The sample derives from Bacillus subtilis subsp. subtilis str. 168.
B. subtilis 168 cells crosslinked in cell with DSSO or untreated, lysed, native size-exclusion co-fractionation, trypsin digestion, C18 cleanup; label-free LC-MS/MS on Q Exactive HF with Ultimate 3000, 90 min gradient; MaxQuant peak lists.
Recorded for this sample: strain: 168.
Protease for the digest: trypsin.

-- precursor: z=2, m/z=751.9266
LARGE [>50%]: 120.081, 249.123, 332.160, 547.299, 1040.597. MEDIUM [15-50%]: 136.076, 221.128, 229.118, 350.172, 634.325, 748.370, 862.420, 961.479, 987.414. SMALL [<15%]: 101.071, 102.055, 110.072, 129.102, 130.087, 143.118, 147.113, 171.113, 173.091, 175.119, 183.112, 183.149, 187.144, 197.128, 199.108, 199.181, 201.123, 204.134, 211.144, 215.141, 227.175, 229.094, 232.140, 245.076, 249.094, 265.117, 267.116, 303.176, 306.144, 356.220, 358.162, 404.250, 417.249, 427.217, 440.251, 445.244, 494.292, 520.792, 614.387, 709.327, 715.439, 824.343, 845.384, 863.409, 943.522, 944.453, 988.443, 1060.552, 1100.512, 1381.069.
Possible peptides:
1) TFTLPLDTPITVGK | 99%
Molecular formula: C70H115N15O21; Mass error: -0.4 ppm; Bond coverage: 8 of 13; Protein's organism: Bacillus subtilis; Observed mass: 1501.839 Da; Specificity: one end was not made by the enzyme; Order taken from the database: T1-F2, P5-D7, P9-I10, T11-V12
Peak identities: 120.081 (immonium F), 129.102 (y1-18), 130.087 (y1-17), 147.113 (y1), 171.113 (TP-28 internal), 183.112 (TV-18 internal), 183.149 (LP-28 internal), 187.144 (TL-28 internal), 197.128 (TL-18 internal), 199.108 (TP internal), 201.123 (TV internal), 204.134 (y2), 211.144 (LP internal), 215.141 (TL internal), 221.128 (a2), 229.118 (LD internal), 249.123 (b2), 332.160 (b3-18), 350.172 (b3), 404.250 (y4), 427.217 (PLDT internal), 445.244 (b4-18), 614.387 (y6), 715.439 (y7), 1040.597 (y10)